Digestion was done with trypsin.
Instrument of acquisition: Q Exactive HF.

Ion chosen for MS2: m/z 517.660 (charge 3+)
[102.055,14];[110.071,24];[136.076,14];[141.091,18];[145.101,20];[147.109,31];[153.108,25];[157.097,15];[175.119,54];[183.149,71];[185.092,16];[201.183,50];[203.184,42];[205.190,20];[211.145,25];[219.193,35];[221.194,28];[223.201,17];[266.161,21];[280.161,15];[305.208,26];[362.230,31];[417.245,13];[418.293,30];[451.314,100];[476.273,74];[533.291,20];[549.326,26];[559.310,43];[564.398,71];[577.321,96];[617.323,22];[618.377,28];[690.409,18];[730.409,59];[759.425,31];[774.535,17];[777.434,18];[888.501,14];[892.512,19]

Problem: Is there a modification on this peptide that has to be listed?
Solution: Yes. On the peptide: an iTRAQ 8-plex tag on the N-terminus and an iTRAQ 8-plex tag on K9.

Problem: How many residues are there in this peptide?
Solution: It contains 9 residues.

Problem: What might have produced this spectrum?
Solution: (+304.21)-GNTISPIIK(+304.21)
Confidence: 99%

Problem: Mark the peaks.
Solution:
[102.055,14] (?);[110.071,24] (?);[136.076,14] (?);[141.091,18] (?);[145.101,20] (?);[147.109,31] (?);[153.108,25] (?);[157.097,15] (?);[175.119,54] (?);[183.149,71] (?);[185.092,16] (?);[201.183,50] (?);[203.184,42] (?);[205.190,20] (?);[211.145,25] (?);[219.193,35] (?);[221.194,28] (?);[223.201,17] (?);[266.161,21] (?);[280.161,15] (?);[305.208,26] (tag ion);[362.230,31] (b1);[417.245,13] (?);[418.293,30] (?);[451.314,100] (y1);[476.273,74] (b2);[533.291,20] (?);[549.326,26] (a3);[559.310,43] (b3-H2O);[564.398,71] (y2);[577.321,96] (b3);[617.323,22] (?);[618.377,28] (?);[690.409,18] (b4);[730.409,59] (?);[759.425,31] (b5-H2O);[774.535,17] (y4);[777.434,18] (b5);[888.501,14] (?);[892.512,19] (?)

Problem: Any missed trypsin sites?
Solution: Zero.

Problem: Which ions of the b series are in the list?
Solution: b1, b2, b3, b4 and b5.

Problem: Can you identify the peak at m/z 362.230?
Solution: m/z 362.230 = b1; the first residue (G), charge 1+.

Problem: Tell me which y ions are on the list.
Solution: y1, y2 and y4.